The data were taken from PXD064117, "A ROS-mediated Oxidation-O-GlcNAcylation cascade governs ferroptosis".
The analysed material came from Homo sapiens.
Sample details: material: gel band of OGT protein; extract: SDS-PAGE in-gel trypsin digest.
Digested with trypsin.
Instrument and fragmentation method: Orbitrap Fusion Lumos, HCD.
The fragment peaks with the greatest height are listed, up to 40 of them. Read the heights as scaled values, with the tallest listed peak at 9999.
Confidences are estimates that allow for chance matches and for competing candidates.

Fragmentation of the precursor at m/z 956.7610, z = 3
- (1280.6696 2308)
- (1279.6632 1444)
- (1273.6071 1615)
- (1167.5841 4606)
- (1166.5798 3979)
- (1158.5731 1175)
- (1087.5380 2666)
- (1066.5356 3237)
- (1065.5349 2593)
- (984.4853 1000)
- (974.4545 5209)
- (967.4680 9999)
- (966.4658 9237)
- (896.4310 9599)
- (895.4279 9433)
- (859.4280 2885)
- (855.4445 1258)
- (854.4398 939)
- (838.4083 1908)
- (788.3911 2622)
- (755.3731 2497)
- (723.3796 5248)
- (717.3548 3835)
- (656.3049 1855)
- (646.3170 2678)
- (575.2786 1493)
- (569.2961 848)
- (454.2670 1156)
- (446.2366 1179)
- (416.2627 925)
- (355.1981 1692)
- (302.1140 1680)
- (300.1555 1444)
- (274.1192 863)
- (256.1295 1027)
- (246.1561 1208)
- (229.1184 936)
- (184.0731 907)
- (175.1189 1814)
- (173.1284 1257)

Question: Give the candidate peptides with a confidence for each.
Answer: DWTAQFM[+15.9949]EAADEALDALDAAAAEAEAR
Match probability: 0.99

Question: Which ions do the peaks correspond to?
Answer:
- y1 +R, 175.12
- y2 +A, 246.16
- y4 +AE, 446.24
- y5 +E, 575.28
- y6 +A, 646.32
- y7 +A, 717.35
- y8 +A, 788.39
- y9 +A, 859.43
- y10 +D, 974.45
- y11 +L, 1087.54
- y12 +A, 1158.57
- y13 +D, 1273.61
- b2 +DW, 302.11
- a2, 274.12
- int. ALD, 300.16

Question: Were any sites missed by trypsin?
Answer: No.

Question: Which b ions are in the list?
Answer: b2.

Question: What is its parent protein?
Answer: Melanoma-associated antigen D1 (MAGED1, Q9Y5V3), residues 661 to 687.

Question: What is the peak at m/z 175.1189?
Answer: The ion observed at m/z 175.1189 is y1. It represents the last residue (R), charge 1+.